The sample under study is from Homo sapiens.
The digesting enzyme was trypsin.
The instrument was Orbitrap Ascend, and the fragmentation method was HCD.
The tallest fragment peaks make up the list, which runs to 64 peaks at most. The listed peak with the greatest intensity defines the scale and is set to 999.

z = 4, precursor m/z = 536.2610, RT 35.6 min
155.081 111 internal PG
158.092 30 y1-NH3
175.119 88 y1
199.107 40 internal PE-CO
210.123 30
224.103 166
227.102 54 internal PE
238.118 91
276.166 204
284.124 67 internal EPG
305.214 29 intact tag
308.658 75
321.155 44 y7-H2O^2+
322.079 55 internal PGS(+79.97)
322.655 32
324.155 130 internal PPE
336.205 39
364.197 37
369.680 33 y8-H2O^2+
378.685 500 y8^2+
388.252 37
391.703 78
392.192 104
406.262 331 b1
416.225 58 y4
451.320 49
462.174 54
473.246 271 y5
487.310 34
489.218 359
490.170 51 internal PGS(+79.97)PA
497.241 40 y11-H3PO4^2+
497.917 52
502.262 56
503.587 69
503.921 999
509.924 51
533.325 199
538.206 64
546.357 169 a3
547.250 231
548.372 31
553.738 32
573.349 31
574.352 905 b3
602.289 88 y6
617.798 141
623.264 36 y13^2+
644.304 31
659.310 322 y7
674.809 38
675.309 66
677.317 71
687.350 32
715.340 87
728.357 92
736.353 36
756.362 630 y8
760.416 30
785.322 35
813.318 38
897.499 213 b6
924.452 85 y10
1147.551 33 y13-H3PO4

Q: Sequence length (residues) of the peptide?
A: Peptide length = 19 residues.

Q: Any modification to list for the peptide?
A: Yes: a TMTpro tag on the N-terminus and phosphorylation on S9.

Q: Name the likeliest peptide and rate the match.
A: (+304.21)-TPAPPEPGS(+79.97)PAPGEGPSGR
Confidence: confident